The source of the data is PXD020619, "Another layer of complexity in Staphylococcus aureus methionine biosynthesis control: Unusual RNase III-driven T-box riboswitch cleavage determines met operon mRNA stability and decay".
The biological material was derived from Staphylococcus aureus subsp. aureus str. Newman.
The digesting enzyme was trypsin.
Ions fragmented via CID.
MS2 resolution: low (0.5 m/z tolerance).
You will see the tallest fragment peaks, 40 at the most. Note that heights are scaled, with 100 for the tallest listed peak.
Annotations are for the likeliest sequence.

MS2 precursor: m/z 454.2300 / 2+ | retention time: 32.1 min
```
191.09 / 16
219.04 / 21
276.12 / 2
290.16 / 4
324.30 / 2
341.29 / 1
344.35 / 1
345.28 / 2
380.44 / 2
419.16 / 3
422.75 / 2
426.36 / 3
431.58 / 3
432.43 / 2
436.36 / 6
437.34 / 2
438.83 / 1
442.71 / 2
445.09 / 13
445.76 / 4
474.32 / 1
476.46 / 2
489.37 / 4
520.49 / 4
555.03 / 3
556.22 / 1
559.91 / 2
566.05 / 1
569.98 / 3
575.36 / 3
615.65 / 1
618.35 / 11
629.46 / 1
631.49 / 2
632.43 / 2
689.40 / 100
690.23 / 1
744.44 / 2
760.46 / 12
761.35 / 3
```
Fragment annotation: {"191.09": "a2+", "219.04": "b2+", "290.16": "b3+", "419.16": "b4+", "445.09": "parent-H2O++", "489.37": "y4+", "618.35": "y5+", "689.40": "y6+", "690.23": "y6+ iso1", "760.46": "y7+", "761.35": "b7+"}
Sequence: FAAENVEK, 99%
Modified residues: none
Elemental formula: C40H62N10O14
Theoretical neutral mass: 906.4447 Da
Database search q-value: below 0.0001
Protein's organism: Staphylococcus aureus
Precursor neutral mass: 906.445 Da
Order taken from the database: N5-E7